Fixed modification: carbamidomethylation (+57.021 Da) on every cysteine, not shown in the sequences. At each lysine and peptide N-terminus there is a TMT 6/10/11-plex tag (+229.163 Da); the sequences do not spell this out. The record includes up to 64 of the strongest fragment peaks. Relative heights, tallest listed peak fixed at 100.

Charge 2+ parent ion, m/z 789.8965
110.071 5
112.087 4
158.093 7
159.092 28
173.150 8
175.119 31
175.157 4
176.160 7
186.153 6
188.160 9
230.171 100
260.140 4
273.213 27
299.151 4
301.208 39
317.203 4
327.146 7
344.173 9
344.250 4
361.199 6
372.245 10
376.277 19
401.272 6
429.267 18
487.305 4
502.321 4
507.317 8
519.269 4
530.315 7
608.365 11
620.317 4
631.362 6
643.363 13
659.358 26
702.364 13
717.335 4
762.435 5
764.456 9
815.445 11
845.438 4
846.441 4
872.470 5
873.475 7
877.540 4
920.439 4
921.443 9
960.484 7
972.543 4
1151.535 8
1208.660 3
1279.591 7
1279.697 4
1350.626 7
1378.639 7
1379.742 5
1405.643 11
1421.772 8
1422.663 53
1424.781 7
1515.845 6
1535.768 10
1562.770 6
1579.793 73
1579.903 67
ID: AQTEWNTGTWR, 99%
Calculated monoisotopic mass: 1577.7789 Da
Mass error: -0.3 ppm
Backbone bonds with an ion: 9 of 10
From protein: Secretory carrier-associated membrane protein 4 (SCAMP4, Q969E2)
Location: 186-196
Organism: Homo sapiens
Residues the ladder does not order: G8-T9
Annotated peaks:
112.087: R-NH3 immonium
158.093: y1-NH3
159.092: W immonium
175.119: y1
230.171: tag ion
273.213: a1
301.208: b1
344.173: y2-NH3
361.199: y2
401.272: a2
429.267: b2
502.321: a3
519.269: y4
530.315: b3
620.317: y5
631.362: a4
659.358: b4
717.335: y6-NH3
845.438: b5
920.439: y7

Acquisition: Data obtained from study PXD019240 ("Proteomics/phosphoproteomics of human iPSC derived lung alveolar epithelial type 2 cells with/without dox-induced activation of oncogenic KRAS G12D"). Material from Homo sapiens was analysed. Sample details: strain: iPSC line with NKX2-1 GFP and SFTPC tdTomato reporters; material: iPSC-derived alveolar epithelial type 2 cells; genotype: doxycycline-inducible KRAS G12D in AAVS1; extract: whole proteome; tmt mix: doxycycline vs vehicle. The digesting enzyme was trypsin. The instrument was Q Exactive HF-X. Fragments with a clear isotope pattern were recalculated as singly charged ions.